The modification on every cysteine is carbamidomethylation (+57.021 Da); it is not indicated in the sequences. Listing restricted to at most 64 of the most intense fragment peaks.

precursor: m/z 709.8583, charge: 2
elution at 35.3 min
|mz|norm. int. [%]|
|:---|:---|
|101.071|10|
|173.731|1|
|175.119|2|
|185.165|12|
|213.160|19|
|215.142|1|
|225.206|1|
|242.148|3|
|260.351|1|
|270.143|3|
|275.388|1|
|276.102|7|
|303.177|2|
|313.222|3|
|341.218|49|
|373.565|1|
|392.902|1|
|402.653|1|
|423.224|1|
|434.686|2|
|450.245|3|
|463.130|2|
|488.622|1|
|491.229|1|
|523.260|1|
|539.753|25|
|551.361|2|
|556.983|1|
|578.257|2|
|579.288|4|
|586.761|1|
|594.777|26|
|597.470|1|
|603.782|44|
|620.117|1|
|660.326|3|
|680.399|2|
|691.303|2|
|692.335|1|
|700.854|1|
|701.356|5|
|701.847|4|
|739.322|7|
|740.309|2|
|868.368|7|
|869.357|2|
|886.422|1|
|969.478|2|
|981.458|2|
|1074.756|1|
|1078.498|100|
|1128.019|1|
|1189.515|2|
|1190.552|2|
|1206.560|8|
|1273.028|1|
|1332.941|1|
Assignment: VIQPIECEFQR 99%
Mods: only the fixed ones
Matched intensity: 87%
Observed mass: 1417.702 Da
Stretches of unproven order: none
Marked peaks: 101.071 = imm Q, 175.119 = y1, 185.165 = a2, 213.160 = b2, 242.148 = int IQ, 303.177 = y2, 313.222 = a3, 341.218 = b3, 434.686 = y6 2+, 450.245 = y3, 491.229 = y7 2+, 539.753 = y8 2+, 551.361 = b5, 579.288 = y4, 594.777 = y9-H2O 2+, 603.782 = y9 2+, 660.326 = y10 2+, 680.399 = b6, 700.854 = precursor-H2O 2+, 701.356 = precursor-NH3 2+, 739.322 = y5, 868.368 = y6, 969.478 = b8, 981.458 = y7, 1078.498 = y8, 1189.515 = y9-NH3, 1206.560 = y9

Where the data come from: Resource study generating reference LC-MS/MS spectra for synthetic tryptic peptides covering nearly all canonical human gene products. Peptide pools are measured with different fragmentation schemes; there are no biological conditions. Fragmentation type: HCD. Material: synthetic peptides.